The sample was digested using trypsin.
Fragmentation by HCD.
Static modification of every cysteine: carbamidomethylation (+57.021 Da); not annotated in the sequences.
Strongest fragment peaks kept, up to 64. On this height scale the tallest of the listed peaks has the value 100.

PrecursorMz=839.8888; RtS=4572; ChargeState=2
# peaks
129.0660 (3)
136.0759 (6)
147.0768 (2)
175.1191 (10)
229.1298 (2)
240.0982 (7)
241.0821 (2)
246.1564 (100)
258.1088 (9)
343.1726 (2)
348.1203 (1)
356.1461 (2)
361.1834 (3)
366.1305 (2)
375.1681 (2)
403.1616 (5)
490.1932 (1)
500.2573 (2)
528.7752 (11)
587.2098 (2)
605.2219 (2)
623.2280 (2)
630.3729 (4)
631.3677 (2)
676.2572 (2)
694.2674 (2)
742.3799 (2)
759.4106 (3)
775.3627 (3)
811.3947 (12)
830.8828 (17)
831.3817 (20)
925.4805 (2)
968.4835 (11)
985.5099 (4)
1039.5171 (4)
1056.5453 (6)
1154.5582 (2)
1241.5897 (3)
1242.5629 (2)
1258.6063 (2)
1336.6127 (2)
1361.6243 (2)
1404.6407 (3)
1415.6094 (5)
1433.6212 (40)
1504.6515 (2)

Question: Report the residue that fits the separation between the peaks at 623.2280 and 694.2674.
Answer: The spacing comes out at 71.0394. That corresponds to alanine (A), residue mass 71.0371.

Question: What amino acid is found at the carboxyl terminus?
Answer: Arginine [R].

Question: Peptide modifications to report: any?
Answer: No, nothing to report.

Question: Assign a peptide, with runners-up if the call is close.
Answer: EQYSDAPEEIRDAR 0.99

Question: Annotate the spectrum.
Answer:
Y immonium 136.0759
y1 175.1191
y2-NH3 229.1298
b2-H2O 240.0982
b2-NH3 241.0821
y2 246.1564
b2 258.1088
y3-H2O 343.1726
internal YSD-H2O 348.1203
internal PEE 356.1461
y3 361.1834
internal YSD 366.1305
b3-H2O 403.1616
b4-H2O 490.1932
y4-NH3 500.2573
y9++ 528.7752
b5-H2O 605.2219
b5 623.2280
y5 630.3729
b6-H2O 676.2572
b6 694.2674
y6-NH3 742.3799
y6 759.4106
y13++ 775.3627
p-H2O++ 830.8828
p-NH3++ 831.3817
y8-NH3 968.4835
y8 985.5099
y9-NH3 1039.5171
y9 1056.5453
y11 1258.6063
y12-NH3 1404.6407
b12-H2O 1415.6094
b12 1433.6212
b13 1504.6515

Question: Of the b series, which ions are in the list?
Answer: b2, b5, b6, b12 and b13.

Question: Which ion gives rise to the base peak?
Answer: m/z 246.1564: y2, the last 2 residues (AR), charge 1+.